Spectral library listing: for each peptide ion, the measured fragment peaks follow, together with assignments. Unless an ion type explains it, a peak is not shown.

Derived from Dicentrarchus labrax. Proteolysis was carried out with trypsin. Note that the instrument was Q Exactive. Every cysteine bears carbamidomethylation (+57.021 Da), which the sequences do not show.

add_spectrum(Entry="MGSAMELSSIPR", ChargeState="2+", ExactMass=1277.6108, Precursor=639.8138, mz=[104.053,175.119,189.069,216.098,255.145,258.091,272.172,276.101,329.127,347.138,472.288,559.320,672.403,801.447,932.486,1003.521,1147.569,1148.579], rel_int=[91,22,30,18,19,30,55,32,22,16,19,83,100,96,64,24,17,17], ann=["M immonium","y1","b2","int. GSA","y2-NH3","b3-H2O","y2","b3","b4-H2O","b4","y4","y5","y6","y7","y8","y9","y11","y11 isotope"])
Conf.: secure, 99%

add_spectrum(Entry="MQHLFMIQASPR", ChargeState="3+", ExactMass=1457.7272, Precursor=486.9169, mz=[101.072,104.053,110.072,120.081,175.119,255.145,359.204,397.165,430.241,510.250,541.273,558.300,657.318,671.382,788.358], rel_int=[23,31,48,100,62,37,24,30,92,24,40,87,46,20,32], ann=["Q immonium","M immonium","H immonium","F immonium","y1","y2-NH3","y3","b3","y4","b4","y5-NH3","y5","b5","y6","b6"])
Conf.: secure, 99%

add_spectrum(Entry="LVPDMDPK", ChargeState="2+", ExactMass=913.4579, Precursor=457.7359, mz=[70.066,72.081,84.081,86.097,104.053,129.102,147.113,185.092,185.165,213.087,213.160,226.155,244.165,344.126,490.232,702.311], rel_int=[27,42,9,100,4,11,12,5,42,12,9,10,59,4,3,8], ann=["P immonium","V immonium","K-NH3 immonium","L/I immonium","M immonium","y1-H2O","y1","int. PD-CO","a2","int. PD","b2","y2-H2O","y2","int. PDM","y4","y6"])
Conf.: secure, 98%